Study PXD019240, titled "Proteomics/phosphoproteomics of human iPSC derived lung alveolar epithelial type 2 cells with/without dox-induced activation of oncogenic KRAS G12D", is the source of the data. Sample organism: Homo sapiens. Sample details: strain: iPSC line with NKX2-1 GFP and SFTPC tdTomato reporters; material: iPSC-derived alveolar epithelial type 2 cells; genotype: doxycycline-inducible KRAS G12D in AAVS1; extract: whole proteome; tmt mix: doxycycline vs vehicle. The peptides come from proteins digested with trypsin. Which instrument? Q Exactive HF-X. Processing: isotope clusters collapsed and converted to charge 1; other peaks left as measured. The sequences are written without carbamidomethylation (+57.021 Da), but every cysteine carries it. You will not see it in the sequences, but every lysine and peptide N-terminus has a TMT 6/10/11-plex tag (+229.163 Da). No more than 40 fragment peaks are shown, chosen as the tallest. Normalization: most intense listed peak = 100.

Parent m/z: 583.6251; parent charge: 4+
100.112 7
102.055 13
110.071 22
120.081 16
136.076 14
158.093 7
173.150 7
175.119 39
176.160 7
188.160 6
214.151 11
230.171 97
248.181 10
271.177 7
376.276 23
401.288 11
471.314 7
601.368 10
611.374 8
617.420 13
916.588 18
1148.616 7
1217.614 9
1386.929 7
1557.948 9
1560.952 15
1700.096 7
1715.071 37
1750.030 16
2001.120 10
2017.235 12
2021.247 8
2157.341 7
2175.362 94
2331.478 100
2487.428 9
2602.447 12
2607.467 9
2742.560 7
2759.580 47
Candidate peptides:
  TQIAKEKLDQLK [60%]
Peak annotations:
ion	m/z
Imm-E	102.055
tag ion	230.171
y1	376.276
y3	617.420
b9	1715.071
parent	2331.478